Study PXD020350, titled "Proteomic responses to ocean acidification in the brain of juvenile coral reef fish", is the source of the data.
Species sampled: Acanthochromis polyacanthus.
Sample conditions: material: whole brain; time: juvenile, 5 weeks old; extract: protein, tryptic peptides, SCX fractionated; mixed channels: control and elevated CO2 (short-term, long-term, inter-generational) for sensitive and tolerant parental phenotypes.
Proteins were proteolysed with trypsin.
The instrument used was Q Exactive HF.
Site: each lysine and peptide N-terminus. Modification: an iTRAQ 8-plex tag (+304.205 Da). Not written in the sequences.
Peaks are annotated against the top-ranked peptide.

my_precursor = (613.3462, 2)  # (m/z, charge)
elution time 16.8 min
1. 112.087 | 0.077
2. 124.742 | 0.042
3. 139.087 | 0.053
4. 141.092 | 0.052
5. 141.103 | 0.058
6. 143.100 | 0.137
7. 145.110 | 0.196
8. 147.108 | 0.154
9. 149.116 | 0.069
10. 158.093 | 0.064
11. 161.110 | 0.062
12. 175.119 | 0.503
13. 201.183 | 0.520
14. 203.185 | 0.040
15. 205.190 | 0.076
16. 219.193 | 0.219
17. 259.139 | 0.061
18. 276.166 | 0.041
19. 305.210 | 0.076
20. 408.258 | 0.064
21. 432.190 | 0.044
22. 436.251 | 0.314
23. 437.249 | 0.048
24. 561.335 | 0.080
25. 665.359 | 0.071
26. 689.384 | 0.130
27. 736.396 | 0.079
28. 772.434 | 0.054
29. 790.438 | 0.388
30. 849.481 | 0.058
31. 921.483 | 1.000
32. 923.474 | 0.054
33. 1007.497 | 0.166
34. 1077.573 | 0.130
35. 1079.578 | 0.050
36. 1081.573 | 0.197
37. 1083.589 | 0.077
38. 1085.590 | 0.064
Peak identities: {"175.12": "y1", "276.17": "y2", "561.34": "y5", "790.44": "y7", "436.25": "b1", "665.36": "b3", "736.40": "b4", "849.48": "b5", "158.09": "y1-NH3", "259.14": "y2-NH3", "772.43": "y7-H2O", "408.26": "a1", "112.09": "imm. R-NH3", "305.21": "intact tag"}
Peptide: MTQALTTR
Certainty: confident, 99%
Could also be: -
Molecular formula: C44[13C]7H92N15[15N]O16S
Calculated monoisotopic mass: 1224.6803 Da
Matched intensity: 35%
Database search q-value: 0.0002
Protein: Synapsin-1 (A0A3Q1EXW1)
Protein positions: 434-441
Precursor neutral mass: 1224.678 Da
Order not shown by the fragments: T2-Q3